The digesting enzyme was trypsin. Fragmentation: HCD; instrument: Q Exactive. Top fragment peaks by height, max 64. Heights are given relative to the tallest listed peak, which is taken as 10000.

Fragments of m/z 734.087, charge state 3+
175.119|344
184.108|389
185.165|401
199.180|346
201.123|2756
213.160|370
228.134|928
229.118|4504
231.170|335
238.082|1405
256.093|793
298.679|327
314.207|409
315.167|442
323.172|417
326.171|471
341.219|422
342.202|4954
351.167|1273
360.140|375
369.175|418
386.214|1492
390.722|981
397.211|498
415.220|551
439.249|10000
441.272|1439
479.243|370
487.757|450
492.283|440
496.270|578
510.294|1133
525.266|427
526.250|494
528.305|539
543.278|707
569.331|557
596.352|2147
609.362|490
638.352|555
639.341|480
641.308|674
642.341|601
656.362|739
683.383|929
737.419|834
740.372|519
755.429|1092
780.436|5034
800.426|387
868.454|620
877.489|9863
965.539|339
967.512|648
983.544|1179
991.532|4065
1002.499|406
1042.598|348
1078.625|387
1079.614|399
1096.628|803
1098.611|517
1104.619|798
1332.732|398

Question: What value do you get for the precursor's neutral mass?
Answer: Take the m/z, subtract 1.00728, multiply what remains by 3, and you get 2199.239 Da.

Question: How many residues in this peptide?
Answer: 20 amino acid residues.

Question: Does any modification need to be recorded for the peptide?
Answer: No modifications to list.

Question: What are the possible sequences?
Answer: DLLVQSVLDLINPPSPLPNR, 0.99

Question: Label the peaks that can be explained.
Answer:
175.119 y1
185.165 int LV-CO
201.123 a2
213.160 int LV
228.134 int VQ
229.118 b2
298.679 y5++
314.207 a3
315.167 int VQS
341.219 int LVQ
342.202 b3
386.214 y3
390.722 y7++
415.220 int SVLD
439.249 y8++
441.272 b4
487.757 y9-NH3++
492.283 int PPSPL
496.270 y9++
569.331 b5
596.352 y5
638.352 b6-H2O
639.341 b6-NH3
656.362 b6
683.383 y6
737.419 b7-H2O
755.429 b7
780.436 y7
877.489 y8
965.539 b9-H2O
983.544 b9
991.532 y9
1078.625 b10-H2O
1096.628 b10
1104.619 y10
1332.732 y12

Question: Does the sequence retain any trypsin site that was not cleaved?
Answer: No site was missed.

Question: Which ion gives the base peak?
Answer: m/z 439.249 is labelled y8++, which refers to the last 8 residues (PPSPLPNR), charge 2+.